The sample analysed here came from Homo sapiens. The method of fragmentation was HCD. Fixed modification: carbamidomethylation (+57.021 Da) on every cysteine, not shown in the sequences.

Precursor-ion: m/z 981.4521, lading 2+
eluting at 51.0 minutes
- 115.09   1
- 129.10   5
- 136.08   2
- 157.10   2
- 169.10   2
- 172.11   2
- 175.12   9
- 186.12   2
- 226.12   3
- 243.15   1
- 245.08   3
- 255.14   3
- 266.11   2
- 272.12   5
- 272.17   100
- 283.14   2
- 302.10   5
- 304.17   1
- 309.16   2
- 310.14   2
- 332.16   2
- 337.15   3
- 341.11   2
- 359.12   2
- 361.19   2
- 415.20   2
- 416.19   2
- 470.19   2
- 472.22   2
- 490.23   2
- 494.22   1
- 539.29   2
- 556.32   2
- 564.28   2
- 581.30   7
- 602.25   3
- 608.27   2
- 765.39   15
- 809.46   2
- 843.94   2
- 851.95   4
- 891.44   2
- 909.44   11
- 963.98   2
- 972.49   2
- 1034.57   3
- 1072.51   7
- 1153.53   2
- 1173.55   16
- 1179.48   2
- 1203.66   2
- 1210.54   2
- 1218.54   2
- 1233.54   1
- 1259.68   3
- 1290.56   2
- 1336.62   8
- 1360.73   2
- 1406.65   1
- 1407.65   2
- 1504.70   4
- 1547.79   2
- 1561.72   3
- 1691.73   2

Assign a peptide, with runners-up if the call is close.
GVDEGPAYTYGSPSPPDPR
Estimated confidence: 0.99

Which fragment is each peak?
175.12 y1+, 272.17 y2+, 581.30 y5+, 765.39 y7+, 909.44 y9+, 1072.51 y10+, 1173.55 y11+, 1336.62 y12+, 1407.65 y13+, 1504.70 y14+, 1561.72 y15+, 157.10 b2+, 272.12 b3+, 255.14 y2-NH3+, 564.28 y5-NH3+, 891.44 y9-H2O+, 608.27 b7-H2O+, 129.10 a2+, 169.10 internal PA, 226.12 internal GPA, 245.08 internal DE, 302.10 internal DEG, 310.14 internal PPD, 332.16 internal PAY, 494.22 internal PSPPD, 136.08 imm. Y

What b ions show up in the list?
b2 and b3.

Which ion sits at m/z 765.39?
The peak at m/z 765.39 belongs to y7+, i.e. the last 7 residues (PSPPDPR), charge 1+.

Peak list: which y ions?
y1, y2, y5, y7, y9, y10, y11, y12, y13, y14 and y15.

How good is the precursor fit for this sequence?
The computed m/z is 981.4474; the error is therefore +4.8 ppm.